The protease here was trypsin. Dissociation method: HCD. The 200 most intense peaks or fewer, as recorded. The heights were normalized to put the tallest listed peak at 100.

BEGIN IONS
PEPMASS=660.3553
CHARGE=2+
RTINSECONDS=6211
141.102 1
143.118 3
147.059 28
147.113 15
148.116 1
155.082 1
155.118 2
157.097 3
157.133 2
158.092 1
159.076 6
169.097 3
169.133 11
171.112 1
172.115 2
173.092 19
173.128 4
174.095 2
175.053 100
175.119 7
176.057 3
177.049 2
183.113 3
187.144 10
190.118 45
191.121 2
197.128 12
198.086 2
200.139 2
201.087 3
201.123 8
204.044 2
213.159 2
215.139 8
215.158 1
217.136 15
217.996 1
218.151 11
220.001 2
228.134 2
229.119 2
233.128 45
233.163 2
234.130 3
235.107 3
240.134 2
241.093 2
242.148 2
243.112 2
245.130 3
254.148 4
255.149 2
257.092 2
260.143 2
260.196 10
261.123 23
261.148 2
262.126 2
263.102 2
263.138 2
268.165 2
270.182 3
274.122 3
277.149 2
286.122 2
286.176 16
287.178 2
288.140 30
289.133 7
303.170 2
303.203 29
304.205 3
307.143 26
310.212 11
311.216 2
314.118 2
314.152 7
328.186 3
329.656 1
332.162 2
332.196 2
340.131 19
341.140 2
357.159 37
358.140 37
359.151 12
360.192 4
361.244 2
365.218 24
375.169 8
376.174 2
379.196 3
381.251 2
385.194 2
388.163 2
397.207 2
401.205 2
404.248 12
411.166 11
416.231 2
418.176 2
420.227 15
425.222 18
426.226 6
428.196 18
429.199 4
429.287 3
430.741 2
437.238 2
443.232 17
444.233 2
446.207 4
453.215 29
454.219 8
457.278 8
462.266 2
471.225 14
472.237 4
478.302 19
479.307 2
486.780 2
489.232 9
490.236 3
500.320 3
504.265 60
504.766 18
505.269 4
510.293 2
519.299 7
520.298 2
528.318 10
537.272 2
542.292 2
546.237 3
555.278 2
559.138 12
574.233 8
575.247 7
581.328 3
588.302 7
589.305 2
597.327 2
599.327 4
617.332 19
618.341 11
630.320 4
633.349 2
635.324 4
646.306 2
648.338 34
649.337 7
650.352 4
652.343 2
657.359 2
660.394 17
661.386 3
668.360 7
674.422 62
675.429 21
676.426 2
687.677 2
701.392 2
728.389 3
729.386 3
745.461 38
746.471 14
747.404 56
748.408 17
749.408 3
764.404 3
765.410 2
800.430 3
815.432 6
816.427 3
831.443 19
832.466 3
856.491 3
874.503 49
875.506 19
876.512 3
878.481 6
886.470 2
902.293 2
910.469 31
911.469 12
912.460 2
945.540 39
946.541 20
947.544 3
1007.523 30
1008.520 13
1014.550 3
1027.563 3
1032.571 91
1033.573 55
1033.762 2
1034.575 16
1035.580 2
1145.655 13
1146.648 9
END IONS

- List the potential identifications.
  [Carbamyl]-MISAEAPVLFAK
Probability: 99%

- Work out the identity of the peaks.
  175.053: b1 | 1032.571: y10 | 674.422: y6 | 1033.573: y10 iso1 | 874.503: y8 | 945.540: y9 | 745.461: y7 | 357.159: b3-H2O | 288.140: b2 | 147.059: a1 | 365.218: y3 | 675.429: y6 iso1 | 946.541: y9 iso1 | 875.506: y8 iso1 | 478.302: y4 | 428.196: b4-H2O | 1034.575: y10 iso2 | 147.113: y1 | 746.471: y7 iso1 | 1145.655: y11 | 310.212: internal-PVL | 218.151: y2 | 528.318: internal-PVLFA | 375.169: b3 | 201.123: y2-NH3 | 457.278: internal-PVLF | 575.247: b5 | 429.199: b4-H2O iso1 | 446.207: b4 | 176.057: b1 iso1 | 876.512: y8 iso2 | 947.544: y9 iso2 | 856.491: y8-H2O | 676.426: y6 iso2 | 1035.580: y10 iso3 | 376.174: b3 iso1 | 260.143: a2 | 268.165: internal-APV | 401.205: internal-ISAE | 397.207: internal-EAPV | 381.251: internal-APVL | 200.139: y2-H2O | 332.196: internal-LFA | 479.307: y4 iso1 | 311.216: internal-PVL iso1 | 148.116: y1 iso1

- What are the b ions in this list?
  b1, b2, b3, b4 and b5.